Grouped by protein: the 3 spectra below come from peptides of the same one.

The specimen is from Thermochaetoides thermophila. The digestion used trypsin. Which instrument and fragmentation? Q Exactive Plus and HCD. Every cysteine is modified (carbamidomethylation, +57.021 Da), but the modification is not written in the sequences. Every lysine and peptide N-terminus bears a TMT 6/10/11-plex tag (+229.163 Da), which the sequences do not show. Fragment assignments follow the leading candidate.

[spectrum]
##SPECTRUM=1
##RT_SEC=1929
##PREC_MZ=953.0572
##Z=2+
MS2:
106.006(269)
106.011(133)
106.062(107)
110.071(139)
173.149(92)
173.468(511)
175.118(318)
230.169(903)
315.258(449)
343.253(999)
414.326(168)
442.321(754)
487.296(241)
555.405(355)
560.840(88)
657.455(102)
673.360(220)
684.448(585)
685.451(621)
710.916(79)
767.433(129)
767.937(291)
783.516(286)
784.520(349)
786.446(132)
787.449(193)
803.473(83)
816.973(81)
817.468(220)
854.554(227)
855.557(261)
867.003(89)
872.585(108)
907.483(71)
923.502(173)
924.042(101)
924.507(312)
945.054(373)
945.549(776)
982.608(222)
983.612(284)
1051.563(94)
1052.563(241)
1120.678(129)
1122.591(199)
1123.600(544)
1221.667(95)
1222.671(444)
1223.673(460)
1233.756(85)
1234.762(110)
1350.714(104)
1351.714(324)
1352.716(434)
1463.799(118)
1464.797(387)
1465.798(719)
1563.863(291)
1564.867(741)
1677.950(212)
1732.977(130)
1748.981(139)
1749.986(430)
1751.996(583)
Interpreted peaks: 175.118 y1 +R | 487.296 y4 +NVV | 673.360 y6 +GE | 786.446 y7 +L | 923.502 y8 +H | 1051.563 y9 +Q | 1122.591 y10 +A | 1221.667 y11 +V | 1350.714 y12 +E | 1463.799 y13 +L | 343.253 b1 +L | 442.321 b2 +V | 555.405 b3 +L | 684.448 b4 +E | 783.516 b5 +V | 854.554 b6 +A | 982.608 b7 +Q | 315.258 a1 | 414.326 a2 | 110.071 Imm-H | 230.169 intact tag
Best match: LVLEVAQHLGENVVR
Confidence: high

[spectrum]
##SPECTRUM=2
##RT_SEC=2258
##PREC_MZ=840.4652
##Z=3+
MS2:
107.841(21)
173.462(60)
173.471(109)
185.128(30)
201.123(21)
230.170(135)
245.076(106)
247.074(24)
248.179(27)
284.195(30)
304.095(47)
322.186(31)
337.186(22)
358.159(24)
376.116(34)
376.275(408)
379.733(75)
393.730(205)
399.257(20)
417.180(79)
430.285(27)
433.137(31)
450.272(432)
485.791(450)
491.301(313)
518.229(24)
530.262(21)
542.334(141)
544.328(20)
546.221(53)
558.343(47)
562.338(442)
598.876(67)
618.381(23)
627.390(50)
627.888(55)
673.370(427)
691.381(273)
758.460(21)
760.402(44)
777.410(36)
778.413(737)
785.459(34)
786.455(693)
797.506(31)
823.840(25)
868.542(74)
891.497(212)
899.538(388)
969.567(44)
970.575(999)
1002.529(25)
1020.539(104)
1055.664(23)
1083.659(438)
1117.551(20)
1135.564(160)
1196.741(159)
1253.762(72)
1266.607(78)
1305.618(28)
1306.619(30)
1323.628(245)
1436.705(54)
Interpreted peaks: 376.275 y1 +K | 491.301 y2 +D | 562.338 y3 +A | 691.381 y4 +E | 778.413 y5 +S | 891.497 y6 +L | 1020.539 y7 +E | 1135.564 y8 +D | 1266.607 y9 +M | 1323.628 y10 +G | 1436.705 y11 +L | 430.285 b2 +SL | 558.343 b3 +Q | 673.370 b4 +D | 786.455 b5 +I | 899.538 b6 +I | 970.575 b7 +A | 1083.659 b8 +I | 1196.741 b9 +L | 1253.762 b10 +G | 544.328 y3-H2O | 337.186 y4-H2O^2+ | 760.402 y5-H2O | 1002.529 y7-H2O | 1117.551 y8-H2O | 1305.618 y10-H2O | 758.460 a5 | 1055.664 a8 | 185.128 internal IA | 201.123 internal LS | 245.076 internal DE | 247.074 internal MD | 284.195 internal ILG | 304.095 internal GMD | 358.159 internal DEL | 376.116 internal MDE | 417.180 internal LGMD | 433.137 internal GMDE | 230.170 intact tag | 1306.619 y10-H2O isotope
Best match: SLQDIIAILGMDELSEADK
Confidence: fairly high

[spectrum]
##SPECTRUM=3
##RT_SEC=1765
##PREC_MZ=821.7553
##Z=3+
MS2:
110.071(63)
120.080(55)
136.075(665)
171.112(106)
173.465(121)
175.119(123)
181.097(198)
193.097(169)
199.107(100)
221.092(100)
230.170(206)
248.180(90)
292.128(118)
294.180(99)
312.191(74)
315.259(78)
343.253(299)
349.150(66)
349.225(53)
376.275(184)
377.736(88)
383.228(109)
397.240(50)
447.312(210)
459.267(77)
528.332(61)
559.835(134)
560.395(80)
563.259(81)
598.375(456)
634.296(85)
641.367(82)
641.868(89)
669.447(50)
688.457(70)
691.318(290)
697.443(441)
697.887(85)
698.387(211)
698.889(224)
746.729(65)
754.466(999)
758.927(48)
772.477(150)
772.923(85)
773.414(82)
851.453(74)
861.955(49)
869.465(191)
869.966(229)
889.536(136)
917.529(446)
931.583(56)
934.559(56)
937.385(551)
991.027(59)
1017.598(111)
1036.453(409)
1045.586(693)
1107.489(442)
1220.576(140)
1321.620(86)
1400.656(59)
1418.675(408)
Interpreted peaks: 175.119 y1 +R | 563.259 y4 +MQE | 634.296 y5 +A | 691.318 y6 +G | 937.385 y8 +DM | 1036.453 y9 +V | 1107.489 y10 +A | 1220.576 y11 +L | 1321.620 y12 +T | 1418.675 y13 +P | 343.253 b1 +I | 598.375 b4 +PSA | 697.443 b5 +V | 754.466 b6 +G | 917.529 b7 +Y | 1045.586 b8 +Q | 1400.656 y13-H2O | 315.259 a1 | 669.447 a5 | 889.536 a7 | 1017.598 a8 | 171.112 internal AV | 181.097 internal PT-H2O | 193.097 internal GY-CO | 199.107 internal PT | 221.092 internal GY | 292.128 internal YQ | 294.180 internal PTL-H2O | 312.191 internal PTL | 349.150 internal GYQ | 383.228 internal PTLA | 136.075 Imm-Y | 230.170 intact tag
Best match: IPSAVGYQPTLAVDMGAMQER
Confidence: high

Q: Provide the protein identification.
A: ATP synthase subunit beta (CTHT_0006240, G0RYC9, Chaetomium thermophilum).

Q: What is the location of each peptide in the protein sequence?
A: LVLEVAQHLGENVVR (88-102), IPSAVGYQPTLAVDMGAMQER (317-337), SLQDIIAILGMDELSEADK (425-443).

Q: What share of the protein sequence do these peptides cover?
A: 10% coverage, from 55 of 524 residues.